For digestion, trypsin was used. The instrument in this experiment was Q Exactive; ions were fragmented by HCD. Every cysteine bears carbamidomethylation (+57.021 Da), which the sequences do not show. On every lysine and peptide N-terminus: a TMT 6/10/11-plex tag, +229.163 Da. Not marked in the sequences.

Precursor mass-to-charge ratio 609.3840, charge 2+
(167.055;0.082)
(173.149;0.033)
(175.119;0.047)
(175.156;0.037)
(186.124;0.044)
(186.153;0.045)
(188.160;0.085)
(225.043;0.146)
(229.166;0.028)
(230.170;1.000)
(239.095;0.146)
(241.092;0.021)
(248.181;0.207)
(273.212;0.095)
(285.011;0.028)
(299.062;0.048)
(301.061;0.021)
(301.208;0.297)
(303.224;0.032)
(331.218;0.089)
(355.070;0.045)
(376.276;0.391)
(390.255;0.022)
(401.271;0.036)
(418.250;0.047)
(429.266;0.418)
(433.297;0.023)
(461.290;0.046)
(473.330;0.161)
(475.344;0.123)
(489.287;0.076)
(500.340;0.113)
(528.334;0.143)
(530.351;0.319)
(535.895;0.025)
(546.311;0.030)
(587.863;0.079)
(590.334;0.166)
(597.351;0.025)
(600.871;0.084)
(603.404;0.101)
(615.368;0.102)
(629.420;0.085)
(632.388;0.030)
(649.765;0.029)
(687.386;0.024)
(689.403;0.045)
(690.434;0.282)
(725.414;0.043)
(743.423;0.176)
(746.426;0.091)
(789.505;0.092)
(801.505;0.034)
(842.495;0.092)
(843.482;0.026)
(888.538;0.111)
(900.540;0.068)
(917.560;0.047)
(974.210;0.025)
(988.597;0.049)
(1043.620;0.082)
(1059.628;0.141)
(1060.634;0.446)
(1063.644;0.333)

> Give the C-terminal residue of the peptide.
K (lysine).

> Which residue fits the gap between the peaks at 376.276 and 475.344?
The separation is 99.068, consistent with valine (V) at residue mass 99.068.

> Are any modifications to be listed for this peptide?
None to report.

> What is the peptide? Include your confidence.
AQVSQVK - high, 99%

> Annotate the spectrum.
230.170 tag ion, 273.212 a(1), 301.208 b(1), 376.276 y(1), 401.271 a(2), 429.266 b(2), 475.344 y(2), 500.340 a(3), 528.334 b(3), 597.351 b(4)-H2O, 600.871 p-NH3(2+), 603.404 y(3), 615.368 b(4), 690.434 y(4), 725.414 b(5)-H2O, 743.423 b(5), 789.505 y(5), 842.495 b(6), 900.540 y(6)-NH3, 917.560 y(6)
Apparently also in the isolation window: TSATVGPK [z=2] - 418.250 b(2), 473.330 y(2), 489.287 b(3), 530.351 y(3), 590.334 b(4), 629.420 y(4), 689.403 b(5), 746.426 b(6), 801.505 y(6), 843.482 b(7), 888.538 y(7)